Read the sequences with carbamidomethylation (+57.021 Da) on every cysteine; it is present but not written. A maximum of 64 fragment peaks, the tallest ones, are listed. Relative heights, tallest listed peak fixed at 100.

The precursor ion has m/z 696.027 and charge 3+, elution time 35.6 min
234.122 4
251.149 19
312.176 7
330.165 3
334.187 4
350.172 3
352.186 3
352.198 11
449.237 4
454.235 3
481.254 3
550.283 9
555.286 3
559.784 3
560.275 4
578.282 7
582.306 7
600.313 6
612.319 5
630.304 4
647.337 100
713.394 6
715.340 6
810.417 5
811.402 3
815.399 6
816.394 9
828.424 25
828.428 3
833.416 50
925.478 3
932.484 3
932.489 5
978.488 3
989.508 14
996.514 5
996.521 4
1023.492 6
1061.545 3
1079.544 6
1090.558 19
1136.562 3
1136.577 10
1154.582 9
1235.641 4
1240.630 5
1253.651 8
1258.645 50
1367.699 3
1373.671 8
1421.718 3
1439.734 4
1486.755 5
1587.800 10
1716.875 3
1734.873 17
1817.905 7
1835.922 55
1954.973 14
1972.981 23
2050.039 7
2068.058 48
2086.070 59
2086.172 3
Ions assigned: 312.18 is y2 +HR | 449.24 is y3 +H | 550.28 is y4 +T | 647.34 is y5 +P | 833.42 is y6 +W | 932.48 is y7 +V | 989.51 is y8 +G | 1090.56 is y9 +T | 1258.65 is y11 +PA | 1373.67 is y12 +D | 1486.76 is y13 +I | 1587.80 is y14 +T | 1734.87 is y15 +F | 1835.92 is y16 +T | 1972.98 is y17 +H | 251.15 is b2 +IH | 352.20 is b3 +T | 600.31 is b5 +FT | 713.39 is b6 +I | 828.42 is b7 +D | 925.48 is b8 +P | 996.51 is b9 +A | 1154.58 is b11 +TG | 1253.65 is b12 +V | 1439.73 is b13 +W | 630.30 is y5-NH3 | 815.40 is y6-H2O | 816.39 is y6-NH3 | 1240.63 is y11-H2O | 1716.88 is y15-H2O | 1817.91 is y16-H2O | 1954.97 is y17-H2O | 334.19 is b3-H2O | 481.25 is b4-H2O | 582.31 is b5-H2O | 810.42 is b7-H2O | 454.24 is b8-H2O^2 | 1079.54 is b10-H2O | 1136.58 is b11-H2O | 1235.64 is b12-H2O | 1421.72 is b13-H2O | 2086.07 is parent | 330.17 is int. TID | 350.17 is int. TFT
What it could be:
1) IHTFTIDPATGVWPTHHR (prob. 99%)
Chemical formula: C96H140N28O25; Explained intensity: 83%; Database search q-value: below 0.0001; From protein: Succinate--CoA ligase [ADP-forming] subunit beta (sucC, B8GYZ1); Location: 154-171; Taxon: Caulobacter vibrioides; Precursor neutral mass: 2085.059 Da; Stretches of unproven order: H17-R18

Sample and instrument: The sample was prepared from Caulobacter vibrioides NA1000. The protease here was trypsin. These spectra were measured on timsTOF Pro.